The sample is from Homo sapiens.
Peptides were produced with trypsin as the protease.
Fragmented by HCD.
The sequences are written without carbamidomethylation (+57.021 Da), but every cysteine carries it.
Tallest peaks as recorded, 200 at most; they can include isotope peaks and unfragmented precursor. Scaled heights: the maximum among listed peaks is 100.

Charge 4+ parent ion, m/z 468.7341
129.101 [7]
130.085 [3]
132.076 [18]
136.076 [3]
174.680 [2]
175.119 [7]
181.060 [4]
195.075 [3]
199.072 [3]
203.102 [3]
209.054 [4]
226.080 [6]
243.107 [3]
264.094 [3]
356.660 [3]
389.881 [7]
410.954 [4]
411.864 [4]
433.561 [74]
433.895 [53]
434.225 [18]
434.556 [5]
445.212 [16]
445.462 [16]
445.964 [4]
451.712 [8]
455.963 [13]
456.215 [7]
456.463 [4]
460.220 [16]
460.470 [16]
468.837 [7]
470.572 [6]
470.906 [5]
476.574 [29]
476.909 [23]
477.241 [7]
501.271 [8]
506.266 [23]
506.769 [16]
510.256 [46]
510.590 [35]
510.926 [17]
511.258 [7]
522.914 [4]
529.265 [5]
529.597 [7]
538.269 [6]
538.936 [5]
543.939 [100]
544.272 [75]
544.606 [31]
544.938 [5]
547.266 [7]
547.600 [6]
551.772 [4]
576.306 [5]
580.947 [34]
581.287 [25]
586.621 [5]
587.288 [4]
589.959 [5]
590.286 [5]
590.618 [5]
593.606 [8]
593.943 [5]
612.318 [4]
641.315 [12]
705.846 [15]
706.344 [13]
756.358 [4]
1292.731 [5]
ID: NQTTEMRPERQPQTR (0.99)
Modified residues: none
Theoretical neutral mass: 1870.9068 Da
Explained intensity: 65%
Cleavages seen: 9 of 14
From protein: Cornulin (CRNN, Q9UBG3)
Protein positions: 201-215
Protein's organism: Homo sapiens
Measured neutral mass: 1870.907 Da
Order not fixed by the main ion series: P8-Q11, P12-T14
Annotated peaks: 175.119 is y1; 501.271 is y4; 506.266 is y8 2+; 389.881 is y9 3+; 433.561 is y10 3+; 476.574 is y11 3+; 510.256 is y12 3+; 543.939 is y13 3+; 586.621 is y14 3+; 243.107 is b2; 705.846 is y11-NH3 2+; 226.080 is b2-NH3; 203.102 is int TT; 511.258 is int PERQ; 433.895 is y10 3+ iso1; 434.225 is y10 3+ iso2; 434.556 is y10 3+ iso3; 476.909 is y11 3+ iso1; 477.241 is y11 3+ iso2; 506.769 is y8 2+ iso1; 510.590 is y12 3+ iso1; 510.926 is y12 3+ iso2; 544.272 is y13 3+ iso1; 544.606 is y13 3+ iso2; 544.938 is y13 3+ iso3; 706.344 is y11-NH3 2+ iso1